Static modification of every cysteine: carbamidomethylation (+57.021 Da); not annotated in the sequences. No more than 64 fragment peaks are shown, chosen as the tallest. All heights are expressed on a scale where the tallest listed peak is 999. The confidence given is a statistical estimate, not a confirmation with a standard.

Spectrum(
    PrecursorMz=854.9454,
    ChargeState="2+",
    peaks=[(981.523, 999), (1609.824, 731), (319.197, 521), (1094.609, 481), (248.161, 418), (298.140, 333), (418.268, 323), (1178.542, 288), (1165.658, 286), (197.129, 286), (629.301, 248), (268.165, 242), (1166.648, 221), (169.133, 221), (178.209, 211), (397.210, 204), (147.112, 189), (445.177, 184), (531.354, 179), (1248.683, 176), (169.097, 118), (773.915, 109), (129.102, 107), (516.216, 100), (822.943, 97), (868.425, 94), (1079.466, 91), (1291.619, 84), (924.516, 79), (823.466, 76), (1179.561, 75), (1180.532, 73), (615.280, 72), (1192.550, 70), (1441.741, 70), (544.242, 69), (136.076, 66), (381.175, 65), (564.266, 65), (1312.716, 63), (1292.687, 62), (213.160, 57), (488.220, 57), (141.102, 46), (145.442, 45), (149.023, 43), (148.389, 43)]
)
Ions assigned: [(129.10, "y1-H2O"), (136.08, "Y immonium"), (141.10, "internal PA-CO"), (147.11, "y1"), (169.10, "internal PA"), (169.13, "a2"), (197.13, "b2"), (213.16, "internal IV"), (248.16, "y2"), (268.17, "b3"), (298.14, "internal PAE"), (319.20, "y3"), (397.21, "b4"), (418.27, "y4"), (445.18, "internal PAEM[Oxidation]"), (516.22, "internal PAEM[Oxidation]A"), (531.35, "y5"), (544.24, "b5"), (615.28, "b6"), (629.30, "internal PAEM[Oxidation]AL"), (822.94, "p-CH4SO++"), (823.47, "y7"), (868.43, "b9-H2O"), (924.52, "y8"), (981.52, "y9"), (1094.61, "y10"), (1165.66, "y11"), (1178.54, "b11"), (1248.68, "y12-CH4SO"), (1291.62, "b12"), (1441.74, "y13"), (1609.82, "y15")]
Match: VPAEM[Oxidation]ALGTYEIVATK (0.99)
Chemical formula: C76H125N17O25S
Precursor error: +0.5 ppm
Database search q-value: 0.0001
Protein: Protein transport protein Sec24C isoform X1 (LOC113498362, A0A7E5W0N1)
Location: 716-731
Species: Trichoplusia ni
Residues the ladder does not order: Y10-E11

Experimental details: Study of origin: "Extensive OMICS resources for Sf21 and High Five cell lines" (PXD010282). Species listed for the study: Spodoptera frugiperda and Trichoplusia ni. The protease here was trypsin. These are deconvoluted peaks, so an ion of higher charge, the precursor included, can appear at its 1+ m/z.